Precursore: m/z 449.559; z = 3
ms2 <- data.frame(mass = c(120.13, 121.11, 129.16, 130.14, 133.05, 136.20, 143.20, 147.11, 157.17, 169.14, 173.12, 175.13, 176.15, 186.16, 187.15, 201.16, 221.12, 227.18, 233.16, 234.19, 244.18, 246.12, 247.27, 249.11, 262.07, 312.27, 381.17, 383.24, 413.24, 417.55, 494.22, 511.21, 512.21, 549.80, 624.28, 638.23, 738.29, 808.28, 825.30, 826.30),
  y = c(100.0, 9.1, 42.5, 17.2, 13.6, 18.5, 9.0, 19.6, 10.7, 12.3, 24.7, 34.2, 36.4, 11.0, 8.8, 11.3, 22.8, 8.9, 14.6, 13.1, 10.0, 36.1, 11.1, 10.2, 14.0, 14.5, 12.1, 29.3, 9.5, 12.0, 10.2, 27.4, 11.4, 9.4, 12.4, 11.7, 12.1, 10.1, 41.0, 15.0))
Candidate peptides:
  FTC(cam)ISNLQAHR 0.99
Share of listed intensity explained: 49%
Cleavages seen: 8 of 10
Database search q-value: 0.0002
Organism: Drosophila melanogaster
Labelled peaks: 120.13: imm(F), 175.13: y1, 221.12: a2, 249.11: b2, 312.27: y2, 381.17: a3, 383.24: y3, 413.24: y7^2+, 494.22: y4-NH3 or a4, 511.21: y4, 512.21: y4 isotope, 549.80: y9^2+, 624.28: y5, 738.29: y6, 825.30: y7, 826.30: y7 isotope

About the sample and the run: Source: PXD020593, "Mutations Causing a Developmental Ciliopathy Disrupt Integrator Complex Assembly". Species in the dataset: Drosophila melanogaster and Homo sapiens. Digestion: trypsin. The spectra were recorded on Orbitrap Fusion. Low-resolution MS/MS; allow 0.5 m/z on fragment masses.